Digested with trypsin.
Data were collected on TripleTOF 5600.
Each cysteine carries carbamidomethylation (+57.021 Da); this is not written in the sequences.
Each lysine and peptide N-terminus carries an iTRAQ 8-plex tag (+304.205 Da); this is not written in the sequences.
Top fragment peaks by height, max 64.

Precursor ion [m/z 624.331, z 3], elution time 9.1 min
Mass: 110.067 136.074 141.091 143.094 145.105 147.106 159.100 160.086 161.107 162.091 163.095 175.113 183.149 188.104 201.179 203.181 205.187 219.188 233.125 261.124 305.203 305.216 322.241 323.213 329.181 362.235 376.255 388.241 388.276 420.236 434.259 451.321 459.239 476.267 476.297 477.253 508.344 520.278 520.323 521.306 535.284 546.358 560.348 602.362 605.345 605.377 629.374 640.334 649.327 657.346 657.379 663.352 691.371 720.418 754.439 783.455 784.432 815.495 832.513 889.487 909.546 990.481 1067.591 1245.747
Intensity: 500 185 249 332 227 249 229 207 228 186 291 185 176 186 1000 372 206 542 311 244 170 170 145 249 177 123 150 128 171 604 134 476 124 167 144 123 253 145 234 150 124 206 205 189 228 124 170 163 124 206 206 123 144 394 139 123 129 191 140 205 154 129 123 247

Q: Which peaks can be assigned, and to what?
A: immonium Y 136.074, b3 2+ 329.181, y1 451.321, b5 2+ 459.239, y2 508.344, y3-H2O 605.345, a3 629.374, b3-NH3 640.334, y4 720.418

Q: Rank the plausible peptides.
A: TNHPYFSPDGK [very strong, 98%]

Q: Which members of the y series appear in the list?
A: y1, y2 and y4.

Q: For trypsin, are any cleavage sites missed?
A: None.

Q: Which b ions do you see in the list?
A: b3 and b5.